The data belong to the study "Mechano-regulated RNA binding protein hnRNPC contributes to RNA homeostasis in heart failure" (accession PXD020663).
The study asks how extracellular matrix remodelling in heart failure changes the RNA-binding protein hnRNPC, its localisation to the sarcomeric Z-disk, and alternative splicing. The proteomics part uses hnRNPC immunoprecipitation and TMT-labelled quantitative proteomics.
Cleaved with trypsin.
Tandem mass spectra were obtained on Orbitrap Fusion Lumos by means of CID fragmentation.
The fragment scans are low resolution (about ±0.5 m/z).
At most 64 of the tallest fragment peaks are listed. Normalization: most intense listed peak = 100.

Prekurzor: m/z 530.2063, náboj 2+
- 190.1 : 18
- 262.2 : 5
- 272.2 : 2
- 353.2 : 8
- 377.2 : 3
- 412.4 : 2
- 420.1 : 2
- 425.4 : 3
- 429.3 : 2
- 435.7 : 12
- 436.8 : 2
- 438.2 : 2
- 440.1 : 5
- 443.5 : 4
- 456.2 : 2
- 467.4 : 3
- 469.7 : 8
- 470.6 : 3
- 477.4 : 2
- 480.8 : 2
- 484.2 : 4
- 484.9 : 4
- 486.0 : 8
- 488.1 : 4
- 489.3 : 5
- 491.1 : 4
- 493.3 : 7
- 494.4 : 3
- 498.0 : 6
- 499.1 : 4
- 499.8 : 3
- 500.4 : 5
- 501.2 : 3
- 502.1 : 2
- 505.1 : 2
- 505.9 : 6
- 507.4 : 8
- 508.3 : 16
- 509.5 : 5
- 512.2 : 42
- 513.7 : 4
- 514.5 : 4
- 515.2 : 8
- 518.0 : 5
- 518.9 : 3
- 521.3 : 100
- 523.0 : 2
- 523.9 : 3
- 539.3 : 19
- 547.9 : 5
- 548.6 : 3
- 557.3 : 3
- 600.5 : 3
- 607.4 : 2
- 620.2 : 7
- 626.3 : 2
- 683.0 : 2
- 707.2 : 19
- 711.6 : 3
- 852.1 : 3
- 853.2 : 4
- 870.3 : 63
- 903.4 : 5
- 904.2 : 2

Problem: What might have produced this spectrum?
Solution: [Acetyl]-M[Oxidation]YSNEDSR (probable, 95%)

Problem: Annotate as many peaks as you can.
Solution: prec-H2O^2+ (521.3) | y7 (870.3) | y6 (707.2) | b1 (190.1) | y7^2+ (435.7) | b2 (353.2) | y5 (620.2) | b3 (440.1) | y2 (262.2) | y4-H2O (488.1) | y3 (377.2)

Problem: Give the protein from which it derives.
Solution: Isoform 10 of Sorbin and SH3 domain-containing protein 2 (SORBS2, O94875-10), residues 1 to 8.

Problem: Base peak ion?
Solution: The peak at m/z 521.3 comes from prec-H2O^2+, that is, the whole peptide after loss of water.

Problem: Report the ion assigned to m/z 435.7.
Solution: The identity of the m/z 435.7 peak is y7^2+: the last 7 residues (YSNEDSR), charge 2+.

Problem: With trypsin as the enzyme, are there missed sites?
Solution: Count: 0.